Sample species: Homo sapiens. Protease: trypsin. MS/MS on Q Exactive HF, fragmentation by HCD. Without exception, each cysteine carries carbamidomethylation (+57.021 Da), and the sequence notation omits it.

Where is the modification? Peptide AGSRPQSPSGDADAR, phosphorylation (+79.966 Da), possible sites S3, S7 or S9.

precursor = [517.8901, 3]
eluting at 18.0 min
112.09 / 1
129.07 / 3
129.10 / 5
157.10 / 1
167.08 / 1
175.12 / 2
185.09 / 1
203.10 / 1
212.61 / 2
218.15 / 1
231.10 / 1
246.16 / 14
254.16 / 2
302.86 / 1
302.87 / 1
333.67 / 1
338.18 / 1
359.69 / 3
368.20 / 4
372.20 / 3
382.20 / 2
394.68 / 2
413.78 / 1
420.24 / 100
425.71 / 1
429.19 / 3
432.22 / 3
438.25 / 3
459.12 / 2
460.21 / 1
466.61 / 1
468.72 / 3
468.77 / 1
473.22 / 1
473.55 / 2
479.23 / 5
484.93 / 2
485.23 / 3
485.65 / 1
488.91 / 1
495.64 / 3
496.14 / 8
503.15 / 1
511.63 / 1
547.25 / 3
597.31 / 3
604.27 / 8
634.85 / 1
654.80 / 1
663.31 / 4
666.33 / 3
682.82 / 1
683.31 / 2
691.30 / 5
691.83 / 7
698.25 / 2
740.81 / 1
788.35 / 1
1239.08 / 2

Localization to S7 is in line with y8²⁺ at 394.68, y7 at 691.30 and y8 at 788.35; localization to S9 is not. It is S7, and not S3, that fits b4 at 372.20 and b6 at 597.31. Position of the modification: S7. Written out: AGSRPQS[Phospho]PSGDADAR.

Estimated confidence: 99%
Fragment matches: 246.16 [y2], 604.27 [y6], 691.83 [y14-H3PO4²⁺], 691.30 [y7], 663.31 [y13-H3PO4²⁺], 666.33 [b7-H3PO4], 432.22 [y4], 372.20 [b4], 485.23 [prec-H3PO4³⁺], 429.19 [y9-H3PO4²⁺], 547.25 [y5], 129.07 [b2], 597.31 [b6], 175.12 [y1], 382.20 [b8-H3PO4²⁺], 394.68 [y8²⁺], 425.71 [b9-H3PO4²⁺], 788.35 [y8], 333.67 [b7-H3PO4²⁺], 112.09 [immonium R-NH3], 740.81 [y14²⁺]